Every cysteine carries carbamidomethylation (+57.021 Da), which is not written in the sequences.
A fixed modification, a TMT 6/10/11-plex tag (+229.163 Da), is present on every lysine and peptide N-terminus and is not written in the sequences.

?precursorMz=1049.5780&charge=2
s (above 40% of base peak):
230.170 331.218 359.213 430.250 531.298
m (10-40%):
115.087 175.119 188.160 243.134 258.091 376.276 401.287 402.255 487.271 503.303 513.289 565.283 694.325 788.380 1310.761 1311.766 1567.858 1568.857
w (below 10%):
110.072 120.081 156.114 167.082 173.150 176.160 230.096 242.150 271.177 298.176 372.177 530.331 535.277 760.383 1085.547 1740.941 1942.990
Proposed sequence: EATPCPSILQLEELLR
Estimated probability: 99%
Modified residues: only the fixed ones; Elemental formula: C89[13C]4H157N22[15N]O29S; Theoretical neutral mass: 2097.1343 Da; Precursor mass error: +3.4 ppm; Matched intensity: 79%; Bonds covered: 8 of 15; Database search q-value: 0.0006; Protein match: Dual specificity protein phosphatase 13A (Dusp13a, Q6B8I0); Protein positions: 14-29; Precursor neutral mass: 2097.141 Da
Peaks accounted for:
b2: 430.250
intact tag: 230.170
b1: 359.213
b3: 531.298
a1: 331.218
a3: 503.303
y1: 175.119
a2: 402.255
y3: 401.287
b5: 788.380
y13: 1567.858
y11 13C: 1311.766
internal-LE: 243.134
y11: 1310.761
b3-18: 513.289
internal-PC: 258.091
y4: 530.331
internal-PSI: 298.176
a5: 760.383
internal-PC-28: 230.096
internal-LEE: 372.177
internal-LQ: 242.150
y2-17: 271.177
b8: 1085.547

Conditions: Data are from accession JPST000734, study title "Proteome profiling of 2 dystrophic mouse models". Sample source (organism): Mus musculus. Cleavage enzyme: trypsin. The mass spectrometer used was Q Exactive, with HCD as the fragmentation method.